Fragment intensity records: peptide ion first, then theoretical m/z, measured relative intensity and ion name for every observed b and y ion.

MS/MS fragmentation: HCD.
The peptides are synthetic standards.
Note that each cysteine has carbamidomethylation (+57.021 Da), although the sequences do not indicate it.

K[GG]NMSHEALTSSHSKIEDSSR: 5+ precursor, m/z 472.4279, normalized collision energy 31
175.119 ... 15 y1
262.151 ... 14 y2
349.183 ... 51 y3
353.512 ... 28 y9+++
411.534 ... 17 y11+++
417.719 ... 6 y7++
445.216 ... 20 y12+++
456.703 ... 9 b7++
464.210 ... 61 y4
482.911 ... 11 y13+++
506.590 ... 9 y14+++
529.765 ... 67 y9++
573.281 ... 31 y10++
593.253 ... 51 y5
595.290 ... 32 y16+++
616.797 ... 69 y11++
624.301 ... 29 y17+++
667.321 ... 100 y12++
667.981 ... 13 y18+++
705.996 ... 29 y19+++
706.337 ... 70 y6
723.863 ... 42 y13++
759.381 ... 49 y14++
823.903 ... 27 y15++
834.432 ... 15 y7
921.464 ... 28 y8

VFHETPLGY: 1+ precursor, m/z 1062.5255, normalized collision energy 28
384.203 ... 42 b3
449.239 ... 18 y4
513.246 ... 51 b4
550.287 ... 21 y5
614.293 ... 100 b5
679.330 ... 1 y6
711.346 ... 4 b6
816.389 ... 22 y7
824.430 ... 14 b7
881.452 ... 12 b8
963.457 ... 4 y8

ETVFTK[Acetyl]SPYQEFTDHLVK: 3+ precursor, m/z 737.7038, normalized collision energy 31
147.113 ... 34 y1
231.098 ... 33 b2
246.181 ... 20 y2
330.166 ... 10 b3
359.265 ... 6 y3
496.324 ... 48 y4
611.351 ... 23 y5
640.320 ... 6 y10++
688.846 ... 50 y11++
712.399 ... 30 y6
732.362 ... 73 y12++
817.415 ... 28 y13++
859.467 ... 51 y7
867.938 ... 22 y14++
941.473 ... 24 y15++
988.510 ... 61 y8
1116.568 ... 34 y9
1279.632 ... 25 y10
1376.684 ... 100 y11
1463.717 ... 47 y12

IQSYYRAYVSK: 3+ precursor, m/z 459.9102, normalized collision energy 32
147.113 ... 34 y1
234.145 ... 79 y2
242.150 ... 16 b2
333.213 ... 12 y3
443.743 ... 8 y7++
496.277 ... 2 y4
525.274 ... 12 y8++
567.314 ... 4 y5
568.790 ... 100 y9++
632.820 ... 38 y10++
723.415 ... 4 y6
886.478 ... 17 y7
1049.542 ... 11 y8
1136.573 ... 13 y9

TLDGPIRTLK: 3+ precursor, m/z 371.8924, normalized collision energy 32
147.113 ... 56 y1
215.139 ... 18 b2
260.197 ... 8 y2
330.166 ... 1 b3
361.245 ... 6 y3
364.245 ... 56 y6++
392.756 ... 100 y7++
450.269 ... 28 y8++
506.811 ... 3 y9++
517.346 ... 25 y4
630.430 ... 27 y5
727.482 ... 22 y6
753.425 ... 11 b7
784.504 ... 22 y7
899.531 ... 10 y8

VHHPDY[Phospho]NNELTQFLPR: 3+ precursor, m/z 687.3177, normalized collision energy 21
175.119 ... 2 y1
237.135 ... 2 b2
272.172 ... 45 y2
330.695 ... 5 y5++
374.194 ... 5 b3
381.219 ... 14 y6++
385.256 ... 19 y3
437.761 ... 8 y7++
529.198 ... 16 b8++
532.324 ... 31 y4
559.304 ... 2 y9++
593.719 ... 100 b9++
650.261 ... 81 b10++
660.383 ... 33 y5
700.785 ... 36 b11++
761.430 ... 65 y6
764.814 ... 22 b12++
838.349 ... 33 b13++
843.880 ... 3 y13++
874.515 ... 29 y7
894.891 ... 41 b14++
1003.557 ... 2 y8
1186.431 ... 11 b9
1299.515 ... 8 b10
1400.563 ... 2 b11

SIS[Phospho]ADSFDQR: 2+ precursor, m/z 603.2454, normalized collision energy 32
175.119 ... 15 y1
201.123 ... 24 b2
303.178 ... 100 y2
368.122 ... 8 b3
418.204 ... 14 y3
565.273 ... 19 y4
652.305 ... 72 y5
767.332 ... 77 y6
838.369 ... 33 y7
1005.367 ... 31 y8

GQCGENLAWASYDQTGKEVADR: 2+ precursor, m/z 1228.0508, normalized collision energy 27
175.119 ... 50 y1
290.146 ... 12 y2
346.118 ... 7 b3
361.183 ... 33 y3
460.251 ... 23 y4
532.182 ... 8 b5
589.294 ... 32 y5
646.225 ... 13 b6
717.389 ... 7 y6
759.309 ... 37 b7
774.410 ... 37 y7
830.346 ... 43 b8
848.900 ... 7 y15++
875.458 ... 23 y8
962.463 ... 25 y17++
1003.517 ... 77 y9
1016.425 ... 30 b9
1026.985 ... 7 y18++
1055.495 ... 15 y19++
1087.463 ... 32 b10
1118.544 ... 42 y10
1135.511 ... 57 y20++
1174.495 ... 17 b11
1281.607 ... 35 y11
1368.639 ... 83 y12
1439.676 ... 100 y13
1452.585 ... 22 b13
1625.755 ... 73 y14
1696.792 ... 50 y15
1809.877 ... 12 y16
1866.807 ... 7 b17

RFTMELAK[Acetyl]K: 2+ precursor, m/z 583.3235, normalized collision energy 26
147.113 ... 62 y1
304.177 ... 2 b2
317.218 ... 71 y2
388.255 ... 28 y3
389.699 ... 3 b6++
405.224 ... 1 b3
425.218 ... 1 b7++
501.340 ... 24 y4
510.271 ... 11 b8++
536.265 ... 5 b4
630.382 ... 5 y5
665.308 ... 44 b5
778.392 ... 39 b6
849.429 ... 100 b7
862.470 ... 3 y7
1009.539 ... 9 y8
1019.534 ... 99 b8

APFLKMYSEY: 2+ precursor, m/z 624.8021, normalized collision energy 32
169.097 ... 38 b2
182.081 ... 100 y1
316.166 ... 30 b3
398.156 ... 8 y3
429.250 ... 17 b4
589.284 ... 37 y9++
688.385 ... 10 b6
692.260 ... 9 y5
820.355 ... 41 y6
851.448 ... 12 b7
933.439 ... 43 y7
938.480 ... 12 b8
1067.523 ... 14 b9
1080.507 ... 38 y8

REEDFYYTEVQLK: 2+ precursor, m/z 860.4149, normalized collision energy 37
147.113 ... 47 y1
260.197 ... 41 y2
286.151 ... 5 b2
388.255 ... 11 y3
415.194 ... 12 b3
420.680 ... 3 b6++
487.324 ... 11 y4
502.211 ... 5 b7++
530.221 ... 83 b4
552.735 ... 11 b8++
616.366 ... 2 y5
617.257 ... 1 b9++
677.289 ... 44 b5
717.414 ... 3 y6
840.352 ... 87 b6
880.477 ... 2 y7
1003.416 ... 41 b7
1104.463 ... 20 b8
1233.506 ... 100 b9
1332.574 ... 22 b10
1460.633 ... 18 b11
1573.717 ... 2 b12